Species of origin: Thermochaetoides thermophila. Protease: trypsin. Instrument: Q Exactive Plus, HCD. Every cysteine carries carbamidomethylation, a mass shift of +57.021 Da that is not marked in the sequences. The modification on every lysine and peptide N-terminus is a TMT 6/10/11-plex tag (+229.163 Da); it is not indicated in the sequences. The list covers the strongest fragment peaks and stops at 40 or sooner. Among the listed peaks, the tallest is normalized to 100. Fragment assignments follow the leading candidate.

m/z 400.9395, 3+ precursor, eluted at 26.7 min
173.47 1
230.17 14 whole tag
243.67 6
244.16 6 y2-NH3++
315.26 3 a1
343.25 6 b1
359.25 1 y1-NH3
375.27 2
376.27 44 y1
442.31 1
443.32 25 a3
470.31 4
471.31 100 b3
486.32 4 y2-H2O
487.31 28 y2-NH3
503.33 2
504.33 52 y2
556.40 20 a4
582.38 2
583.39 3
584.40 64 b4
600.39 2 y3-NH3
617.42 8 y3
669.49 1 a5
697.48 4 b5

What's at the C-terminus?
Lysine, K.

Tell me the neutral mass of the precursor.
1199.797 Da, i.e. (m/z − 1.00728) × 3.

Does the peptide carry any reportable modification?
No reportable modification.

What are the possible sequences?
LGALLQK [confident]

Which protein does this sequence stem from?
ATP synthase subunit 5, mitochondrial (CTHT_0005850, G0RY90, Chaetomium thermophilum), residues 73 to 79.

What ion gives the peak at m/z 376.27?
The peak at m/z 376.27 comes from y1, that is, the last residue (K), charge 1+.